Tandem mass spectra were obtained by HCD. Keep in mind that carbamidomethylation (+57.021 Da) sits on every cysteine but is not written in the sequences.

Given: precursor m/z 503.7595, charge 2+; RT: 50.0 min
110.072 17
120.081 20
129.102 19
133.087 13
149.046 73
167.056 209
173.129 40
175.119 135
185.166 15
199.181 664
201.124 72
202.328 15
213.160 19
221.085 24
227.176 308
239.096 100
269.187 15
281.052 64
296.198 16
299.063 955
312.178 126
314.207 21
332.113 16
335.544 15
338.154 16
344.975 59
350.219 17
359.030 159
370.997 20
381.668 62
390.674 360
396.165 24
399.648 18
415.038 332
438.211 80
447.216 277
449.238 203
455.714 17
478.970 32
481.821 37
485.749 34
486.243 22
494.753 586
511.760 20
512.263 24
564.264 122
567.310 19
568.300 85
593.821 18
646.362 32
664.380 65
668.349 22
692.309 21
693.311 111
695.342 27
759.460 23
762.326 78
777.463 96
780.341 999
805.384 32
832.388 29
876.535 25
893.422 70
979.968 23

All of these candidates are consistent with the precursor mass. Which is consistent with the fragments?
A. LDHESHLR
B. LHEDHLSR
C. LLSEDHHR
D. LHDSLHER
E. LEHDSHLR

C; LLSEDHHR.

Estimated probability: 99%
Marked peaks: 780.341 -> y6; 199.181 -> a2; 494.753 -> p-H2O²⁺; 390.674 -> y6²⁺; 227.176 -> b2; 447.216 -> y7²⁺; 449.238 -> y3; 175.119 -> y1; 312.178 -> y2; 564.264 -> y4; 693.311 -> y5; 438.211 -> y7-H2O²⁺; 762.326 -> y6-H2O; 201.124 -> internal LS; 893.422 -> y7; 381.668 -> y6-H2O²⁺; 173.129 -> internal LS-CO; 832.388 -> b7; 695.342 -> b6; 314.207 -> b3; 110.072 -> imm. H; 338.154 -> y5-H2O²⁺; 296.198 -> b3-H2O